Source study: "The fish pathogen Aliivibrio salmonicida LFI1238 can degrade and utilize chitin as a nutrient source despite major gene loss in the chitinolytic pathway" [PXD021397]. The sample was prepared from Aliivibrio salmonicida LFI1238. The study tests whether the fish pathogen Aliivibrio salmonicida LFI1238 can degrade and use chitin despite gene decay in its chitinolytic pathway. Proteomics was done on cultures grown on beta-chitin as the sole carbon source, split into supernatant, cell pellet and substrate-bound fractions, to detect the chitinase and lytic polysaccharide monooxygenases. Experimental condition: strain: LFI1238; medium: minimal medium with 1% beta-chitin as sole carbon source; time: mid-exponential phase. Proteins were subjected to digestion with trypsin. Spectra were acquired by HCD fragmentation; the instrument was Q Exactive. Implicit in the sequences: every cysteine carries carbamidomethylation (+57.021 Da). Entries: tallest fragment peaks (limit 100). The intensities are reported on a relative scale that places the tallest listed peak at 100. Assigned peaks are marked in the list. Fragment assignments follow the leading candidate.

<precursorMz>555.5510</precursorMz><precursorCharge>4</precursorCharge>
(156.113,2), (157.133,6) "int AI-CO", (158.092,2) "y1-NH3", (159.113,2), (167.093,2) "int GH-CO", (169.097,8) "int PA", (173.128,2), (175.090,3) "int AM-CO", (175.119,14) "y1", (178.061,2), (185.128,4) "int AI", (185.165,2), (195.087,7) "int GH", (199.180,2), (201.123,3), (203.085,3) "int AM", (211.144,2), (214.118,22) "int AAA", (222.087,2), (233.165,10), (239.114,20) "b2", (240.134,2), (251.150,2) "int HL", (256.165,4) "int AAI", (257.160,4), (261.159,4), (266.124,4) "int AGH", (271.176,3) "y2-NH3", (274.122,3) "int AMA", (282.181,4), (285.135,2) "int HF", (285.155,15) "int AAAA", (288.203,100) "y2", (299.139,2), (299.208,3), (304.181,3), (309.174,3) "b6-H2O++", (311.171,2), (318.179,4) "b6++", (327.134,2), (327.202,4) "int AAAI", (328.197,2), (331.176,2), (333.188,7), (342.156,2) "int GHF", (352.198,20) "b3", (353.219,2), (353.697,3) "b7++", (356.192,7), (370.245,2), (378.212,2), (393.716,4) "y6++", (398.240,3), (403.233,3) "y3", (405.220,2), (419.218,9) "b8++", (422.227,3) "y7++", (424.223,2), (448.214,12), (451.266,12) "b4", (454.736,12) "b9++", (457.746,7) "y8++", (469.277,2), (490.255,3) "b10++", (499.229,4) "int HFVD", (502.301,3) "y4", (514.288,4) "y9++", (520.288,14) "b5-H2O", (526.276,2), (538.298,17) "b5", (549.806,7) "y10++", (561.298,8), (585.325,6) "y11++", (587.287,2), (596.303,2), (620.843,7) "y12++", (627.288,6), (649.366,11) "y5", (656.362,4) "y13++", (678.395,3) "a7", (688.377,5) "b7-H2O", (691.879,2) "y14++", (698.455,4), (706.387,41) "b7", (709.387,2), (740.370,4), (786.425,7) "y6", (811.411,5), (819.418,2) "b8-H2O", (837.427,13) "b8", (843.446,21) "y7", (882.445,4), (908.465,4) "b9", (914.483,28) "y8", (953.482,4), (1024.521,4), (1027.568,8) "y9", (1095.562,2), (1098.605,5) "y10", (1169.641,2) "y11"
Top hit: THLVSPAMAAAAAIAGHFVDIR
Confidence: 0.99
Elemental formula: C99H159N29O27S
Mass error: +3.1 ppm
Matched intensity: 79%
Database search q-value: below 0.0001
Neutral mass: 2218.175 Da
Order taken from the database: T1-H2